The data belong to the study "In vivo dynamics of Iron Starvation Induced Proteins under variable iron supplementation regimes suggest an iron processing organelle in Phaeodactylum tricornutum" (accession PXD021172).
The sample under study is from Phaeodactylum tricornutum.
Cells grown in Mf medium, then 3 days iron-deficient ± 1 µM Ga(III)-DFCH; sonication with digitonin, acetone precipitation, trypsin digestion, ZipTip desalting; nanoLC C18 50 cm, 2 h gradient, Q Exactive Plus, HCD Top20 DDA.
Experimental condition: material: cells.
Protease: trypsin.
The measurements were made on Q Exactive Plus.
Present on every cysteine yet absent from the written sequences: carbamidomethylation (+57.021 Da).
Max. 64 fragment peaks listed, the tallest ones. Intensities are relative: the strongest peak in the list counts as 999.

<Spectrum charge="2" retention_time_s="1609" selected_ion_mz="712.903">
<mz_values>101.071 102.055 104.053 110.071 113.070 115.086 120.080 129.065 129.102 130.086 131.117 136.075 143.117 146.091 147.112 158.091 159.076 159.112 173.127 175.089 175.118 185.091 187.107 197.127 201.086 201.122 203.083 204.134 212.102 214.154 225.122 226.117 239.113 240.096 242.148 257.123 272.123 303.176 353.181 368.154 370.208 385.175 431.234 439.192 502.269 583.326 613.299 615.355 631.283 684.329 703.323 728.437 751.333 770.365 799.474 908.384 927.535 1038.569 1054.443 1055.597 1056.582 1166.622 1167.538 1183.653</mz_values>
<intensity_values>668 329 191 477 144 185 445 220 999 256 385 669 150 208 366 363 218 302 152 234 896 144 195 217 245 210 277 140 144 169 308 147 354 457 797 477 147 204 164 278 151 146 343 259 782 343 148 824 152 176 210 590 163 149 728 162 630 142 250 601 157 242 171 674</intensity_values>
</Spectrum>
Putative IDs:
1. LQQQQALLAQQR 0.99
Modifications: none; Chemical formula: C60H105N21O19; Monoisotopic mass: 1423.7896 Da; Intensity explained: 46%; Bond coverage: 10 of 11; Protein match: histone acetyltransferase (PHATRDRAFT_45764, B7FZQ7); Residues: 183-194; Neutral mass: 1423.791 Da
Peak labels: 175.118 is y1, 615.355 is y5, 242.148 is b2, 502.269 is y4, 799.474 is y7, 1183.653 is y10, 101.071 is immonium Q, 927.535 is y8, 1055.597 is y9, 728.437 is y6, 257.123 is int(QQ), 158.091 is y1-NH3, 431.234 is y3, 225.122 is b2-NH3, 1166.622 is y10-NH3, 303.176 is y2, 214.154 is a2, 353.181 is b3-NH3, 370.208 is b3, 1038.569 is y9-NH3